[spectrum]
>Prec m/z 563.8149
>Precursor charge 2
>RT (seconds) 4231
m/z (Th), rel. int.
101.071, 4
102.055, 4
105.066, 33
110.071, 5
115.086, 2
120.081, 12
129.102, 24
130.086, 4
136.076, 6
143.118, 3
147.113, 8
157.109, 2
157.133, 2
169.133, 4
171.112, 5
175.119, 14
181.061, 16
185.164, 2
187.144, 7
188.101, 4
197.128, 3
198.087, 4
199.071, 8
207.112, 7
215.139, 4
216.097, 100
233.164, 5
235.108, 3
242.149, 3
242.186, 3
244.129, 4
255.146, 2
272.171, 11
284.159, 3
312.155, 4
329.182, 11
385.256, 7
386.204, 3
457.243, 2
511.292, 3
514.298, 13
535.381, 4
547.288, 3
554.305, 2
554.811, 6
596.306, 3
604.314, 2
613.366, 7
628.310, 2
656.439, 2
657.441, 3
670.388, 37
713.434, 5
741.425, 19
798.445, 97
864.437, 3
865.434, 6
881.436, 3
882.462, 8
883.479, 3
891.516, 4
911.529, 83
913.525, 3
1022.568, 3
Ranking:
* SQLGAGVELPR (confidence 99%)
Formula: C48H83N15O16; Precursor error: +0.9 ppm; Explained intensity: 68%; Order not fixed by the main ion series: S1-Q2
Assigned peaks: 175.119 = y1 | 272.171 = y2 | 385.256 = y3 | 514.298 = y4 | 613.366 = y5 | 670.388 = y6 | 741.425 = y7 | 798.445 = y8 | 911.529 = y9 | 216.097 = b2 | 329.182 = b3 | 386.204 = b4 | 457.243 = b5 | 157.109 = y1-H2O | 255.146 = y2-NH3 | 1022.568 = y10-NH3 | 511.292 = y10-H2O++ | 198.087 = b2-H2O | 199.071 = b2-NH3 | 312.155 = b3-NH3 | 596.306 = b7-NH3 | 188.101 = a2 | 554.811 = precursor-H2O++ | 143.118 = int LG-CO | 171.112 = int LG | 242.149 = int QL | 101.071 = Imm-Q | 102.055 = Imm-E

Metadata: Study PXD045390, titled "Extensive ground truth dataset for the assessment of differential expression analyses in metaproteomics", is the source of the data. Enzymatic digestion was performed using trypsin. The instrument in this experiment was Orbitrap Exploris 480; ions were fragmented by HCD.